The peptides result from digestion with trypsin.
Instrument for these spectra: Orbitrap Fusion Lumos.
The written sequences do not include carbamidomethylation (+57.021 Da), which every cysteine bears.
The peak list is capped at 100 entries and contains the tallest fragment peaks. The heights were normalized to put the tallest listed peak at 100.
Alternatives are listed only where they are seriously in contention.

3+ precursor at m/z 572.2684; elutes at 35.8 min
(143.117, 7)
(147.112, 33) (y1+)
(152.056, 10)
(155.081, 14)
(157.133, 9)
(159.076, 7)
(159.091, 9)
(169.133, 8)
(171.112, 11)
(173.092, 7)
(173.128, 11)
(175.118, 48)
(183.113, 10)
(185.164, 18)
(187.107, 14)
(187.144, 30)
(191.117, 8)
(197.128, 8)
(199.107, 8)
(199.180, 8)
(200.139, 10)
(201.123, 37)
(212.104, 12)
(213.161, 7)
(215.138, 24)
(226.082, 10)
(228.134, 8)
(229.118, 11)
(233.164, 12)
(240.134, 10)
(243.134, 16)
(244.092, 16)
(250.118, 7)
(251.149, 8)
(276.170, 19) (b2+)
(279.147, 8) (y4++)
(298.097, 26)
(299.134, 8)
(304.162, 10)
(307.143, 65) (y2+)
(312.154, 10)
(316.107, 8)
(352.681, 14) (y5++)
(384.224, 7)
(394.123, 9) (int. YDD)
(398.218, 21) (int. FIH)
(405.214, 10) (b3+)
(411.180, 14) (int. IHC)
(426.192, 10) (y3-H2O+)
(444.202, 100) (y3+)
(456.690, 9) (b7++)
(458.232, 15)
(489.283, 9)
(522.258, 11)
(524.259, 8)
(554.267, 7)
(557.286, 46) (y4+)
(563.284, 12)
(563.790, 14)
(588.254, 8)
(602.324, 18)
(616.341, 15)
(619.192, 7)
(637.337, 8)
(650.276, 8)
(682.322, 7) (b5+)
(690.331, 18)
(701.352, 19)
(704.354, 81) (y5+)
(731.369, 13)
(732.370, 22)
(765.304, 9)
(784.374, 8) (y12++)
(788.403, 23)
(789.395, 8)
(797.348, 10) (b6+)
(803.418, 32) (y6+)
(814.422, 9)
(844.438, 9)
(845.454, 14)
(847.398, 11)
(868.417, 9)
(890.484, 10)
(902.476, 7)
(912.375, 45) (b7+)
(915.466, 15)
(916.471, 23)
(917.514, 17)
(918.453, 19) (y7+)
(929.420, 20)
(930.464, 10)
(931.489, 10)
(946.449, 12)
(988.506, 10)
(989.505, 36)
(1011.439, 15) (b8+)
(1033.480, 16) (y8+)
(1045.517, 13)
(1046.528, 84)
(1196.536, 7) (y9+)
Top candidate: FKENYDDVFIHCK [0.99]
Modified residues: only the fixed ones
Chemical formula: C78H111N19O23S
Mass error: +0.7 ppm
Matched intensity: 36%
Cleavages seen: 12 of 12
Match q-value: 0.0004
Measured neutral mass: 1713.783 Da
Order taken from the database: none